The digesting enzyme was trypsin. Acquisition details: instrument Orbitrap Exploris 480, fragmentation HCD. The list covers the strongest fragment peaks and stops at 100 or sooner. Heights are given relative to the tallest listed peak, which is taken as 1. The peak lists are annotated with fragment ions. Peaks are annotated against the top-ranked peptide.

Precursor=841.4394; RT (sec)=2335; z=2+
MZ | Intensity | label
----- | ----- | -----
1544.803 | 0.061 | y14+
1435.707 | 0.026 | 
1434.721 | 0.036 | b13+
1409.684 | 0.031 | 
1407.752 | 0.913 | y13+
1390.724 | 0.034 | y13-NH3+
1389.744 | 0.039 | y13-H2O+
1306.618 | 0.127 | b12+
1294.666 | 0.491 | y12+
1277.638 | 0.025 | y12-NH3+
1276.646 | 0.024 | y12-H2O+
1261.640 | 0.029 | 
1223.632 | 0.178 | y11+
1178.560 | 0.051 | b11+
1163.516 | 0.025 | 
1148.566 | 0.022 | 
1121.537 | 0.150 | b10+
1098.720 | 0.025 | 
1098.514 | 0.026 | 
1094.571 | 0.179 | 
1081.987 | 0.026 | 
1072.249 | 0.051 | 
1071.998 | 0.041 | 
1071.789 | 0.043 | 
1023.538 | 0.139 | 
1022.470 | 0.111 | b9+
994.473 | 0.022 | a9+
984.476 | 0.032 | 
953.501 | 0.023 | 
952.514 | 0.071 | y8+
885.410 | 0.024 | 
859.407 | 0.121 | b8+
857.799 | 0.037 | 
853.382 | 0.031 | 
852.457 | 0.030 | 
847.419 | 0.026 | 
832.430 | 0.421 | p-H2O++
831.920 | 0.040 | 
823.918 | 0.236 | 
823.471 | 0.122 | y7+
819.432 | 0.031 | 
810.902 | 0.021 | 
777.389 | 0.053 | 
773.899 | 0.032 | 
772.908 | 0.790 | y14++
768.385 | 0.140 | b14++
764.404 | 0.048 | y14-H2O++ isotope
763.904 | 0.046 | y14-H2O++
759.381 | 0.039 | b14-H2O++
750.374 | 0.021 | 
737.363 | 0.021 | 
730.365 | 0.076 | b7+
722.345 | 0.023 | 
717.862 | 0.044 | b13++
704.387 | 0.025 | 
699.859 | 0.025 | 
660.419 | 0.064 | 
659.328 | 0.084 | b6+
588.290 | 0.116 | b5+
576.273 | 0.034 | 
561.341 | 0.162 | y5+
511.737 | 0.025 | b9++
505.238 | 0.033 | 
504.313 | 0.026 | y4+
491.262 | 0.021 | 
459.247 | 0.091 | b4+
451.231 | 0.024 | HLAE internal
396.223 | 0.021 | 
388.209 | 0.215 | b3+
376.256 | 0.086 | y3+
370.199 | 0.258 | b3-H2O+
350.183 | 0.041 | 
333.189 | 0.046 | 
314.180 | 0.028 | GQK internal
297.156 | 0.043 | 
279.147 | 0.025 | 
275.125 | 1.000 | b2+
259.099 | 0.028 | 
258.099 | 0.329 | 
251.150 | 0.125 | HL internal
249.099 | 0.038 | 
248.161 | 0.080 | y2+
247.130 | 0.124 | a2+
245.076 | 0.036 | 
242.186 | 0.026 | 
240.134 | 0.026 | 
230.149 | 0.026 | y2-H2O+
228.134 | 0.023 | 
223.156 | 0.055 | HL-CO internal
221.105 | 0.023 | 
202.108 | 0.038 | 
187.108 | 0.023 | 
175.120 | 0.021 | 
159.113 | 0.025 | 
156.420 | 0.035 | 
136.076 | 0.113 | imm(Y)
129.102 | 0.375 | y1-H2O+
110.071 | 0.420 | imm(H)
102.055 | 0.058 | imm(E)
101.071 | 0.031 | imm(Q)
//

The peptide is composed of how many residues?
It contains 15 residues.

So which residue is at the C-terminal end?
K, that is, lysine.

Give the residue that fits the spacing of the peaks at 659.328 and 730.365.
The match is alanine (A): gap 71.037, residue mass 71.037.

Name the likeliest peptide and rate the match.
  HHLAEAAEYVGQKTK (prob. 0.99)